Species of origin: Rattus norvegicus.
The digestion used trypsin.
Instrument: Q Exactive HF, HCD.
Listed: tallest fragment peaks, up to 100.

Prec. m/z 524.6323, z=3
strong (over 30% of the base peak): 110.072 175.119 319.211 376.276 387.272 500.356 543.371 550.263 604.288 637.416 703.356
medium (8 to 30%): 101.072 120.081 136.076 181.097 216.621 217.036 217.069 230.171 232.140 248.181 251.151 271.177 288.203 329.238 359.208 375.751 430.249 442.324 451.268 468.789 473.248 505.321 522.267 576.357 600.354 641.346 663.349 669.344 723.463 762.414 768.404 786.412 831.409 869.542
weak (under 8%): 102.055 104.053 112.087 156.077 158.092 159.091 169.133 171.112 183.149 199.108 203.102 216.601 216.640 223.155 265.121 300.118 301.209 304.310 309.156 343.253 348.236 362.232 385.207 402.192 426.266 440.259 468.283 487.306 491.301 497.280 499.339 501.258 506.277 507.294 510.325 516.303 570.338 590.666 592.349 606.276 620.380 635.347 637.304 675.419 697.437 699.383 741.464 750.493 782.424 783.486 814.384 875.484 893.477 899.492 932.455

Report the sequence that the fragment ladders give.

Neutral precursor mass: 1570.875 Da, from m/z 524.6323 at charge 3+.

y ladder, read from the C-terminal end, beginning with water plus a proton (19.018):
y2 203.102: +184.084 = possibly P + S (order not shown)
y3 359.208: +156.106 = R
y4 473.248: +114.040 = N
y5 604.288: +131.040 = M
y6 703.356: +99.068 = V
y7 831.409: +128.053 = Q
y8 932.455: +101.046 = T
From: last y ion; to: whole peptide (MH+); difference: 639.43 = unidentified residues

Starting from a proton (1.007), the b series reads from the N-terminus:
b1 329.238: +328.231 = V with the terminal +229.16
b2 442.324: +113.086 = L/I
b3 543.371: +101.047 = T
b5 741.464: +198.093 = possibly P + T (order not shown)
b6 869.542: +128.078 = Q

From b 543.371, y 932.455 and the neutral mass: 97.06 = P

These steps get as far as [TMT6plex]-VLTPTQVMNR[gap 184.084], leaving the gaps open. Read L as L or I.

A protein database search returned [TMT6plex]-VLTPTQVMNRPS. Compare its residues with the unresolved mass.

Gap 184.084 -> PS (184.085)
Its calculated mass is 1570.870 Da, and the precursor gives 1570.875.

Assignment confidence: 0.99
Fragment annotation: 101.072 = imm(Q), 104.053 = imm(M), 112.087 = imm(R-NH3), 203.102 = y2, 230.171 = tag ion, 329.238 = b1, 359.208 = y3, 442.324 = b2, 473.248 = y4, 543.371 = b3, 604.288 = y5, 703.356 = y6, 723.463 = b5-H2O, 741.464 = b5, 814.384 = y7-NH3, 831.409 = y7, 869.542 = b6, 932.455 = y8